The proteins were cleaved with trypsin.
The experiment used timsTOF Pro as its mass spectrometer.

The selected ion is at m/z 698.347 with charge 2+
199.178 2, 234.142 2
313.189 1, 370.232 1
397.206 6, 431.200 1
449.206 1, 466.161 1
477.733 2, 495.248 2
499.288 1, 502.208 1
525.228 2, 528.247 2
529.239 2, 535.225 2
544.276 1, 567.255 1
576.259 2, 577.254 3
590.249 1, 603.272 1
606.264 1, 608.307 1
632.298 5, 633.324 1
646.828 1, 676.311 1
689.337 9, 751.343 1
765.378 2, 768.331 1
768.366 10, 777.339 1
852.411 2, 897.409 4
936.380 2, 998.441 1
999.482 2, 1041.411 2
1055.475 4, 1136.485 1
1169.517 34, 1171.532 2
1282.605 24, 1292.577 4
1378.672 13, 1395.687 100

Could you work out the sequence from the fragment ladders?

A neutral mass of 1394.679 Da follows from the precursor at m/z 698.347 with charge 2+.

y ions read from the C-terminal end; the starting point is water plus a proton (19.018):
y2 234.142: +215.124 = possibly K + S
y3 397.206: +163.064 = Y
y4 544.276: +147.070 = F
y6 768.366: +224.090 = possibly H + S
y7 897.409: +129.043 = E
y8 998.441: +101.032 = T
y9 1055.475: +57.034 = G
y10 1169.517: +114.042 = N
y11 1282.605: +113.088 = L/I
Interval from the last y ion to the full peptide (MH+): 113.08 = L/I

Reading the b ions from the N-terminus, with a proton (1.007) as the start:
b? 499.288: +498.281 = a gap (residues unknown)
b? 765.378: +266.090 = possibly E + H
b? 852.411: +87.033 = S
b? 999.482: +147.071 = F
Step from the final b ion to the whole peptide (MH+ - H2O): 378.19 = a gap (residues unknown)

Across the two ladders, b 765.378 to the complement of y 768.366: 137.05 = H

Sequence with mass gaps: LLNGTEHSFY[gap 215.124]. Read L as L or I.

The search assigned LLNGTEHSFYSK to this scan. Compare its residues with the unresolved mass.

SK weighs 215.127, for the gap of 215.124.
Its calculated mass is 1394.683 Da, and the precursor gives 1394.679.

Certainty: 99%
Assignments: [(234.142, "y2+"), (397.206, "y3+"), (544.276, "y4+"), (768.366, "y6+"), (897.409, "y7+"), (449.206, "y7++"), (998.441, "y8+"), (1055.475, "y9+"), (528.247, "y9++"), (1169.517, "y10+"), (1282.605, "y11+"), (499.288, "b5+"), (765.378, "b7+"), (852.411, "b8+"), (999.482, "b9+"), (751.343, "y6-NH3+"), (576.259, "y10-H2O++"), (199.178, "a2+"), (689.337, "precursor-H2O++"), (1395.687, "precursor+"), (535.225, "int(HSFY)")]